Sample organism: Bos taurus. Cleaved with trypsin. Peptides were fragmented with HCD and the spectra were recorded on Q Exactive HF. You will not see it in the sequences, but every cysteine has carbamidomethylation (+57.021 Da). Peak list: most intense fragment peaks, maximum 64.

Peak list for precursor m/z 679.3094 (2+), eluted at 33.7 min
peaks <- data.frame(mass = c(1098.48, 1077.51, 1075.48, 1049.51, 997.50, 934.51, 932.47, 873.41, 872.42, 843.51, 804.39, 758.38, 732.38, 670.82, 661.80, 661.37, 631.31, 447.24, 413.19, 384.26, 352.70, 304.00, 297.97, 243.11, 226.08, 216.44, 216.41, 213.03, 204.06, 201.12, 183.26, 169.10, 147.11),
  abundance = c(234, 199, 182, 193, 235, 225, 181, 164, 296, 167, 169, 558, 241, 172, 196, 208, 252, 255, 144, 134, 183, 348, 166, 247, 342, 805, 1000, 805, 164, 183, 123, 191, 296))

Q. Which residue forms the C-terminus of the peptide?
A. Lysine, K.

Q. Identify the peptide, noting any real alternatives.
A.
  NQQDNPDVNWK | very strong, 99%

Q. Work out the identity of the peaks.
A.
| m/z | ion |
|---|---|
| 147.11 | y1 |
| 447.24 | y3 |
| 758.38 | y6 |
| 872.42 | y7 |
| 243.11 | b2 |
| 1098.48 | y9-NH3 |
| 226.08 | b2-NH3 |

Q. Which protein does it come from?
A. DnaJ heat shock protein family (Hsp40) member C13 (DNAJC13, A0AAA9SZH0), residues 2011 to 2021.